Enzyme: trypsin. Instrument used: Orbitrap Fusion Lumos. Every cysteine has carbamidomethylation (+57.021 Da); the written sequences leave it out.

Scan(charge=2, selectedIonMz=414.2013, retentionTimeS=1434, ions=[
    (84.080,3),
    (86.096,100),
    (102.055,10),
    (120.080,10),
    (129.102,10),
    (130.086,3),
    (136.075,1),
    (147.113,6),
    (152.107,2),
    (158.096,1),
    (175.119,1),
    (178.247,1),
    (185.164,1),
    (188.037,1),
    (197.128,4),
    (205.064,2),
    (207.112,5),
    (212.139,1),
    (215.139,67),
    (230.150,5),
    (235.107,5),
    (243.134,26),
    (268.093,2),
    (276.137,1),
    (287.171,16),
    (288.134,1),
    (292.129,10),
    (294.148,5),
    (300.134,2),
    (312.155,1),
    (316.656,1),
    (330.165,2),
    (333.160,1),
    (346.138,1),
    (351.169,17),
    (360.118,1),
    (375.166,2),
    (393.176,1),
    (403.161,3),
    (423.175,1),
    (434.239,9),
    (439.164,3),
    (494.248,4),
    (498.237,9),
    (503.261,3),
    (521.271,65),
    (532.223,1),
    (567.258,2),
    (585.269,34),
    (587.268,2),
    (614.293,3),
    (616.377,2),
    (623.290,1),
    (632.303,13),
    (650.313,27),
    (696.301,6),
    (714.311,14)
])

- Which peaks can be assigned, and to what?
  immonium K-NH3 = 84.080 | immonium L/I = 86.096 | immonium E = 102.055 | immonium F = 120.080 | y1-H2O = 129.102 | y1-NH3 = 130.086 | y1 = 147.113 | GM[+15.9949] internal = 205.064 | SF-CO internal = 207.112 | a2 = 215.139 | y2-CH4SO = 230.150 | SF internal = 235.107 | b2 = 243.134 | y2-H2O = 276.137 | y3-CH4SO = 287.171 | SFG internal = 292.129 | y2 = 294.148 | b3-H2O = 312.155 | b3 = 330.165 | y3-H2O = 333.160 | y3 = 351.169 | y4-CH4SO = 434.239 | SFGM[+15.9949] internal = 439.164 | y4 = 498.237 | y5-CH4SO = 521.271 | y5-H2O = 567.258 | y5 = 585.269 | y6-CH4SO = 650.313 | y6-H2O = 696.301 | y6 = 714.311

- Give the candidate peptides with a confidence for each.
  1. LESFGM[+15.9949]K, 99%